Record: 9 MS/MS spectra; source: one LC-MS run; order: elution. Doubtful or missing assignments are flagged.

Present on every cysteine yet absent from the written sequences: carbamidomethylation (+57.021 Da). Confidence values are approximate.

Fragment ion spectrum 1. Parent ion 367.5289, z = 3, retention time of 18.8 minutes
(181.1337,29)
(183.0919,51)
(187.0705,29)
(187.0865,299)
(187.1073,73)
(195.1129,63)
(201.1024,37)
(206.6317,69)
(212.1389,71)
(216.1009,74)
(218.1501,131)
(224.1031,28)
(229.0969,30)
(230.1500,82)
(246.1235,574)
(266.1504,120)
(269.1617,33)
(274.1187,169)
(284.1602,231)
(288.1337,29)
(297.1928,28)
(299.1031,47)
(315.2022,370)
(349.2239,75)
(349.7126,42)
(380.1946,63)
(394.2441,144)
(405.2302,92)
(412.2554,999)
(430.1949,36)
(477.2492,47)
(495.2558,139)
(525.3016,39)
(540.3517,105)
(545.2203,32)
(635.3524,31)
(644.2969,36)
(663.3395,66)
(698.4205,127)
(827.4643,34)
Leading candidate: SWEGTKPPAK
Conf.: near certain
Theoretical neutral mass: 1099.5662 Da; Precursor mass error: -1.2 ppm; Intensity explained: 68%; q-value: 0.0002; Source protein: Breast cancer anti-estrogen resistance protein 1 (BCAR1, P56945)
Fragment ions:
* 412.2554 = y4
* 246.1235 = a2
* 315.2022 = y3
* 274.1187 = b2
* 394.2441 = y4-H2O
* 218.1501 = y2
* 698.4205 = y7
* 266.1504 = PPA internal
* 540.3517 = y5
* 405.2302 = y8-H2O^2
* 230.1500 = TK internal
* 212.1389 = TK-H2O internal
* 206.6317 = y4^2
* 195.1129 = PP internal
* 349.7126 = y7^2
* 827.4643 = y8
* 187.0705 = EG internal
* 297.1928 = y3-H2O

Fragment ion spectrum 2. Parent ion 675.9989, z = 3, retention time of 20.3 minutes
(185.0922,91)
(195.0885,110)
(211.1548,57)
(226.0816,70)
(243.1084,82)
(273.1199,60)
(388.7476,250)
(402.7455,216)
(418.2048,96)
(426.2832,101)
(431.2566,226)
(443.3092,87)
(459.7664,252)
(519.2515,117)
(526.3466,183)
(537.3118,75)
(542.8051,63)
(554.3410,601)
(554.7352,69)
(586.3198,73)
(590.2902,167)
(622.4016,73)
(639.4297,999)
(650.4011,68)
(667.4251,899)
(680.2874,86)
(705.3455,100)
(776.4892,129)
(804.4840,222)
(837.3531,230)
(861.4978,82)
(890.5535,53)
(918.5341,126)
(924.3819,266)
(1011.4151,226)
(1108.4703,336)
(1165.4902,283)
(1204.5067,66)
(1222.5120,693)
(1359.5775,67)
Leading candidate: RVLGQLHGGPSSCSATGADR
Conf.: very likely
Theoretical neutral mass: 2024.9810 Da; Precursor mass error: -3.0 ppm; Intensity explained: 90%; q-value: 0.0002; Source protein: Lysyl endopeptidase (Q7M135)
Fragment ions:
* 639.4297 = a6
* 667.4251 = b6
* 1222.5120 = y13
* 554.3410 = b5
* 1108.4703 = y11
* 1165.4902 = y12
* 924.3819 = y9
* 459.7664 = b9^2
* 837.3531 = y8
* 431.2566 = b8^2
* 1011.4151 = y10
* 804.4840 = b7
* 402.7455 = b7^2
* 526.3466 = a5
* 590.2902 = y6
* 776.4892 = a7
* 918.5341 = b9
* 519.2515 = y5
* 195.0885 = HG internal
* 426.2832 = b4
* 418.2048 = y4
* 185.0922 = PS internal
* 680.2874 = y14^2
* 861.4978 = b8
* 537.3118 = b5-NH3
* 586.3198 = b12-H2O^2
* 554.7352 = y11^2
* 650.4011 = b6-NH3
* 1359.5775 = y14
* 1204.5067 = y13-H2O
* 542.8051 = b11-H2O^2
* 273.1199 = y2-NH3

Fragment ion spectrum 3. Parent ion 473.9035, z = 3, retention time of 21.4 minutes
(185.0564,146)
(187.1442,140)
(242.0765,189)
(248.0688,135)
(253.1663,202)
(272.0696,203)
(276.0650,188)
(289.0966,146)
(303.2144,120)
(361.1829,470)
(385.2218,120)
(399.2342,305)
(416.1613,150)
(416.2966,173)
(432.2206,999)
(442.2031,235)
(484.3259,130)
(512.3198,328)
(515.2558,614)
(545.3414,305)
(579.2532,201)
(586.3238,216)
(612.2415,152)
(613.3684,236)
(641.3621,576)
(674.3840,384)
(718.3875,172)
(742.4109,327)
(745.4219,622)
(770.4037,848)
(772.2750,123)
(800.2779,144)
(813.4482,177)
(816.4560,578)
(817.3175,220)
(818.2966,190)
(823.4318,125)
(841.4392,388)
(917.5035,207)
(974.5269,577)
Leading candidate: IRELEEAM[Oxidation]AGER
Conf.: near certain
Theoretical neutral mass: 1418.6824 Da; Precursor mass error: +4.4 ppm; Intensity explained: 50%; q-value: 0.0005; Source protein: Lamin-B2 (LMNB2, Q03252)
Fragment ions:
* 432.2206 = y4
* 770.4037 = b6
* 515.2558 = y5-CH4SO
* 641.3621 = b5
* 361.1829 = y3
* 841.4392 = b7
* 512.3198 = b4
* 742.4109 = a6
* 399.2342 = b3
* 613.3684 = a5
* 253.1663 = b2-NH3
* 579.2532 = y5
* 813.4482 = a7
* 484.3259 = a4
* 823.4318 = b7-H2O

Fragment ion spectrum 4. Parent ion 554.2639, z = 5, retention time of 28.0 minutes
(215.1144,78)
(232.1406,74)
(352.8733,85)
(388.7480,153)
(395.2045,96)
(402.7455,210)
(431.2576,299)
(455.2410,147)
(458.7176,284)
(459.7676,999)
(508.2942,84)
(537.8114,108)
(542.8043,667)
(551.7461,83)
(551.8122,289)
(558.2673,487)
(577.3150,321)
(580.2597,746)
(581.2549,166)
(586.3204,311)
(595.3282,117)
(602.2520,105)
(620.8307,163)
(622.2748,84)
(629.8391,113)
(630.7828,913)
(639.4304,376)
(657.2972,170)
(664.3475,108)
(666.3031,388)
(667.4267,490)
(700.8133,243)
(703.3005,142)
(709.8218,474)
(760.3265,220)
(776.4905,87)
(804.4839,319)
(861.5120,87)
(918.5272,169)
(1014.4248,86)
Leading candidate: RVLGQLHGGPSSCSATGADRSDYYGR
Conf.: near certain
Theoretical neutral mass: 2766.2892 Da; Precursor mass error: -2.2 ppm; Intensity explained: 85%; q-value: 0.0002; Source protein: Lysyl endopeptidase (Q7M135)
Fragment ions:
* 459.7676 = b9^2
* 630.7828 = y11^2
* 580.2597 = y10^2
* 542.8043 = b11-H2O^2
* 667.4267 = b6
* 558.2673 = y4
* 709.8218 = y13^2
* 666.3031 = y12^2
* 639.4304 = a6
* 804.4839 = b7
* 586.3204 = b12-H2O^2
* 431.2576 = b8^2
* 551.8122 = b11^2
* 458.7176 = y7^2
* 700.8133 = y13-H2O^2
* 760.3265 = y6
* 402.7455 = b7^2
* 657.2972 = y12-H2O^2
* 918.5272 = b9
* 595.3282 = b12^2
* 395.2045 = y3
* 861.5120 = b8
* 776.4905 = a7
* 1014.4248 = y8-NH3
* 508.2942 = b10^2
* 622.2748 = y11-NH3^2
* 551.7461 = y9^2
* 215.1144 = y2-NH3
* 232.1406 = y2

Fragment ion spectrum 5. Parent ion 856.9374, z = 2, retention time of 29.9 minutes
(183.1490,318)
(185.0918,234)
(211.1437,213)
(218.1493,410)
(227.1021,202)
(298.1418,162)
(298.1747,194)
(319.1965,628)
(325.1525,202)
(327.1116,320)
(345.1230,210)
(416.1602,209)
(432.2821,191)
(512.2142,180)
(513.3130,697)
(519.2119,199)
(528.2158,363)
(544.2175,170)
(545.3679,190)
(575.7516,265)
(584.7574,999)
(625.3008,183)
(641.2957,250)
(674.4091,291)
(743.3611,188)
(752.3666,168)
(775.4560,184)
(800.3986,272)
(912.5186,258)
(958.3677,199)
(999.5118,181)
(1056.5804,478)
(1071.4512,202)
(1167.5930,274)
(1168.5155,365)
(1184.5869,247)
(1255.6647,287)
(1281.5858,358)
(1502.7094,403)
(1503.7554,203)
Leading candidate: LPSCAQGSHTELLTAK
Conf.: near certain
Theoretical neutral mass: 1711.8563 Da; Precursor mass error: +2.3 ppm; Intensity explained: 71%; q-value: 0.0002; Source protein: Breast cancer anti-estrogen resistance protein 3 (BCAR3, O75815)
Fragment ions:
* 584.7574 = b11^2
* 319.1965 = y3
* 1056.5804 = y10
* 218.1493 = y2
* 1502.7094 = y14
* 1168.5155 = b11
* 1281.5858 = b12
* 327.1116 = PSC-H2O internal
* 183.1490 = a2
* 674.4091 = y6
* 1255.6647 = y12
* 1167.5930 = y11-NH3
* 800.3986 = y15^2
* 575.7516 = b11-H2O^2
* 912.5186 = y8
* 641.2957 = b12^2
* 185.0918 = PS internal
* 211.1437 = b2
* 345.1230 = PSC internal
* 416.1602 = PSCA internal
* 298.1747 = b3
* 432.2821 = y4
* 545.3679 = y5
* 743.3611 = y14-NH3^2
* 775.4560 = y7
* 544.2175 = PSCAQ internal

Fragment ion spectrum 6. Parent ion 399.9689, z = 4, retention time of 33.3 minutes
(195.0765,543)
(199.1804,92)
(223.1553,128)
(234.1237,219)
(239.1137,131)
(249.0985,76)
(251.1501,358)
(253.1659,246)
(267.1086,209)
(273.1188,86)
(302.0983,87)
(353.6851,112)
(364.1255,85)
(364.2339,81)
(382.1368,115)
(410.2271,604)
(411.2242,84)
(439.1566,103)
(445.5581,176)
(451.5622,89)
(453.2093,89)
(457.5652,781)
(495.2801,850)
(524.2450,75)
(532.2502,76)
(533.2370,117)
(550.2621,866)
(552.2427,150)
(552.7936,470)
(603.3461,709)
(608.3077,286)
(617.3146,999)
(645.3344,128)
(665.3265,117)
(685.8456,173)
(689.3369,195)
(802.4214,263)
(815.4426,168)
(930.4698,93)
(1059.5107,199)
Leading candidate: LIHEDGIIRPYDR
Conf.: near certain
Theoretical neutral mass: 1595.8420 Da; Precursor mass error: +2.8 ppm; Intensity explained: 72%; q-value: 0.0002; Source protein: Intermembrane lipid transfer protein VPS13C (VPS13C, Q709C8)
Fragment ions:
* 617.3146 = y10^2
* 550.2621 = y4
* 495.2801 = y8^2
* 457.5652 = y11^3
* 410.2271 = y6^2
* 552.7936 = y9^2
* 251.1501 = IH internal
* 608.3077 = b5
* 802.4214 = y6-NH3
* 267.1086 = HE internal
* 689.3369 = y5-NH3
* 685.8456 = y11^2
* 239.1137 = HE-CO internal
* 223.1553 = IH-CO internal
* 665.3265 = b6
* 533.2370 = y4-NH3
* 382.1368 = HED internal
* 353.6851 = y5^2
* 439.1566 = HEDG internal
* 199.1804 = a2
* 453.2093 = y3
* 302.0983 = EDG internal
* 273.1188 = y2-NH3
* 364.1255 = HED-H2O internal
* 364.2339 = b3
* 532.2502 = y4-H2O
* 249.0985 = HE-H2O internal

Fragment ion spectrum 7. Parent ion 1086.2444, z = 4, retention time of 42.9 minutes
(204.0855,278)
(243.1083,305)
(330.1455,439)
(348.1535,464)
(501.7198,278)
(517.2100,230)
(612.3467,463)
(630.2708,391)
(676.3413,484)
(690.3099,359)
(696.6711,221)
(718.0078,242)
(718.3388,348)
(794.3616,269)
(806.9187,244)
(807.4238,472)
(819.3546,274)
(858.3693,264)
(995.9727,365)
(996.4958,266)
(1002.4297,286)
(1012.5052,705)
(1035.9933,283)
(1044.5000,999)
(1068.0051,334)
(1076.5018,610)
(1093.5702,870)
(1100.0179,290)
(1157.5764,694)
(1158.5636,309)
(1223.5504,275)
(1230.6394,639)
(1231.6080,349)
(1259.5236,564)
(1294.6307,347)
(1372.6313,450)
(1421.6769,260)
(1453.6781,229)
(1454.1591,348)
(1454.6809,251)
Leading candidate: [Acetyl]-MNQTDKNQQEIPSYLNDEPPEGSM[Oxidation]KDHPQQQPGM[Oxidation]LSR
Conf.: toss-up
Fragment ions:
* 1044.5000 = y19-CH4SO^2
* 1093.5702 = y10-CH4SO
* 1157.5764 = y10
* 1230.6394 = y11-CH4SO
* 1076.5018 = y19^2
* 1259.5236 = b10
* 676.3413 = y6
* 348.1535 = PSY internal
* 612.3467 = y6-CH4SO
* 1372.6313 = b11
* 330.1455 = PSY-H2O internal
* 630.2708 = b10^2
* 690.3099 = PSYLND internal
* 718.3388 = y19^3 13C
* 1294.6307 = y11
* 1068.0051 = y19-NH3^2
* 1002.4297 = b8
* 501.7198 = b8^2
* 718.0078 = y19^3
* 517.2100 = b4

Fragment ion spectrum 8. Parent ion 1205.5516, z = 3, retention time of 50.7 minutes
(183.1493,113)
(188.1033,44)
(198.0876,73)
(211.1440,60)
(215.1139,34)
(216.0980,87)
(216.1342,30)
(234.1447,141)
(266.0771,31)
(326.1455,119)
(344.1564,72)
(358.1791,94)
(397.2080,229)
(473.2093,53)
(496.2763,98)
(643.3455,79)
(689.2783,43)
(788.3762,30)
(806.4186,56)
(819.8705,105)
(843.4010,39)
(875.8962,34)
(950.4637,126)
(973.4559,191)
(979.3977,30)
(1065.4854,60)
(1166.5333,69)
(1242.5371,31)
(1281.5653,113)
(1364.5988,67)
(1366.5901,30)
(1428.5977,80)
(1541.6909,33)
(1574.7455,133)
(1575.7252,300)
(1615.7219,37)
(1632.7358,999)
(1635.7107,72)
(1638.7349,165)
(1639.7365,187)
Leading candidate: no peptide assigned

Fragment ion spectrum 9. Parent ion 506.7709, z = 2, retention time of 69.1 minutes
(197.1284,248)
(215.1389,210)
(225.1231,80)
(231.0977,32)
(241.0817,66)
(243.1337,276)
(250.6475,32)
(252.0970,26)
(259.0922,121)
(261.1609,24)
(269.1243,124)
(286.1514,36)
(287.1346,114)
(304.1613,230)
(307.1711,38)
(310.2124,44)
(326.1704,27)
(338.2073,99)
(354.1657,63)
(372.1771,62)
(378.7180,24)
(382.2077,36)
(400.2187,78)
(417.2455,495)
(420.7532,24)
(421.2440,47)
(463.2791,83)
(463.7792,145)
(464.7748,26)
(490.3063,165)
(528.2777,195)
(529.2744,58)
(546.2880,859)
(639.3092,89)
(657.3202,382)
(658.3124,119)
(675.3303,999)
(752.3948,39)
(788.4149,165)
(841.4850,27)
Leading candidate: [Gln->pyro-Glu]-QLLEELER
Conf.: near certain
Theoretical neutral mass: 1011.5237 Da; Precursor mass error: +3.5 ppm; Intensity explained: 81%; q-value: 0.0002; Source protein: Arginine and glutamate-rich protein 1 (ARGLU1, Q9NWB6)
Fragment ions:
* 675.3303 = y5
* 546.2880 = y4
* 417.2455 = y3
* 657.3202 = y5-H2O
* 243.1337 = LE internal
* 197.1284 = a2
* 304.1613 = y2
* 215.1389 = LE-CO internal
* 528.2777 = y4-H2O
* 788.4149 = y6
* 259.0922 = EE internal
* 287.1346 = y2-NH3
* 338.2073 = b3
* 225.1231 = b2
* 400.2187 = y3-NH3
* 241.0817 = EE-H2O internal
* 354.1657 = LEE-H2O internal
* 372.1771 = LEE internal
* 310.2124 = a3
* 286.1514 = y2-H2O
* 231.0977 = EE-CO internal

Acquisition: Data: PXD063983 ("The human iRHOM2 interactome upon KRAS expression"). In terms of species, the sample is from Homo sapiens. The protease here was trypsin. Data were collected with HCD fragmentation on Q Exactive.